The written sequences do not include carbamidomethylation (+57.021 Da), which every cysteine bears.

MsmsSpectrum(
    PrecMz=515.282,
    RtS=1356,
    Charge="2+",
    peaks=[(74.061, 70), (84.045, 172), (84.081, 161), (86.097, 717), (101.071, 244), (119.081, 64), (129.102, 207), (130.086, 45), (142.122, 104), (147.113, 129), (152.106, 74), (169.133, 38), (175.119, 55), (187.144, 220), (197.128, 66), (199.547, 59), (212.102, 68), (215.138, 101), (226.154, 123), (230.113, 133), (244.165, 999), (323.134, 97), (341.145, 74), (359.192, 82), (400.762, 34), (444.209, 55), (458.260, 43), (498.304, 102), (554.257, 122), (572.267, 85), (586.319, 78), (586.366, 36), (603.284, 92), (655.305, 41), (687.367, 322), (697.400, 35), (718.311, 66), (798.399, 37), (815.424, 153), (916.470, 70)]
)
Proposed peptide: LTQTQVDPK - near certain, 99%
Modifications: none; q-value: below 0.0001; Protein match: 14 kDa fatty acid-binding protein (P29498); Location: 92-100; Observed mass: 1028.549 Da; Stretches of unproven order: none
Ion assignments: 74.06: imm. T, 84.05: imm. Q-NH3, 84.08: imm. K-NH3, 86.10: imm. L/I, 101.07: imm. Q, 129.10: y1-H2O, 130.09: y1-NH3, 147.11: y1, 187.14: a2, 197.13: b2-H2O, 212.10: internal-TQ-H2O, 215.14: b2, 226.15: y2-H2O, 230.11: internal-TQ, 244.17: y2, 359.19: y3, 444.21: internal-TQVD, 458.26: y4, 586.32: y5, 687.37: y6, 798.40: y7-NH3, 815.42: y7, 916.47: y8

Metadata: Source organism: Schistosoma mansoni. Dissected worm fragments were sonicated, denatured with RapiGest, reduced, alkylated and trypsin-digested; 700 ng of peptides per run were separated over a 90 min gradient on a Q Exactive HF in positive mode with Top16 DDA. Sample details: material: esophageal fragment of adult worm; time: adult, 45 days after mouse infection. The proteins were cleaved with trypsin. Analysis was carried out on Q Exactive HF.